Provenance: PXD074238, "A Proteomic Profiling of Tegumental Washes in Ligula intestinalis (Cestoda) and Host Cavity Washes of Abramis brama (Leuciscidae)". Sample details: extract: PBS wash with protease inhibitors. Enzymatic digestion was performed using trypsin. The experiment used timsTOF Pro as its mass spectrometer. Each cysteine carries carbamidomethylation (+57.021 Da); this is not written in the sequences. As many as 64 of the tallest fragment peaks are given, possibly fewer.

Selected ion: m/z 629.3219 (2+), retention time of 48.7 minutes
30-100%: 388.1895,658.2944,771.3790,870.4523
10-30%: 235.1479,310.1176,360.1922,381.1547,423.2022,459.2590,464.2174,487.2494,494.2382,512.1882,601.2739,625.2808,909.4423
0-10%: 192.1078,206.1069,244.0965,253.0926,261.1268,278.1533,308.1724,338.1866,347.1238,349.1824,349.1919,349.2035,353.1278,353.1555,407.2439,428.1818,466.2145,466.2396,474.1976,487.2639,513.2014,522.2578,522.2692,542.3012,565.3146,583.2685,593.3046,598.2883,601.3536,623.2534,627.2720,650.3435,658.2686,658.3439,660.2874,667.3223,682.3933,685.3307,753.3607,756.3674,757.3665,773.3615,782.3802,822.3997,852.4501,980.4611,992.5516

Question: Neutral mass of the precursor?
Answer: 1256.629 Da = 2 × (m/z − 1.00728).

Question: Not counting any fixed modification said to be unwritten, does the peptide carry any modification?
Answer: Yes, it is modified: cyclisation to pyroglutamate on the N-terminus.

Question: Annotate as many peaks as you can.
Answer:
| m/z | ion |
|---|---|
| 278.1533 | y_2 +MK |
| 349.1919 | y_3 +A |
| 464.2174 | y_4 +D |
| 601.2739 | y_5 +H |
| 658.2944 | y_6 +G |
| 771.3790 | y_7 +L |
| 870.4523 | y_8 +V |
| 388.1895 | b_3 +(-17.03)-QLY |
| 487.2494 | b_4 +V |
| 909.4423 | b_8 |
| 261.1268 | y_2-NH3 |
| 583.2685 | y_5-H2O |
| 753.3607 | y_7-H2O |
| 852.4501 | y_8-H2O |
| 360.1922 | a_3 |
| 459.2590 | a_4 |
| 253.0926 | HD internal |
| 308.1724 | LGH internal |

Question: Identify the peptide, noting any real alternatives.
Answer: (-17.03)-QLYVLGHDAMK - 99%

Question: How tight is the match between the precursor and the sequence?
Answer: Compared with the calculated m/z (629.3184), the error amounts to +5.5 ppm.

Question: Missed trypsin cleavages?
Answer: None present.

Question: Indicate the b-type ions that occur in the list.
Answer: b3, b4 and b8.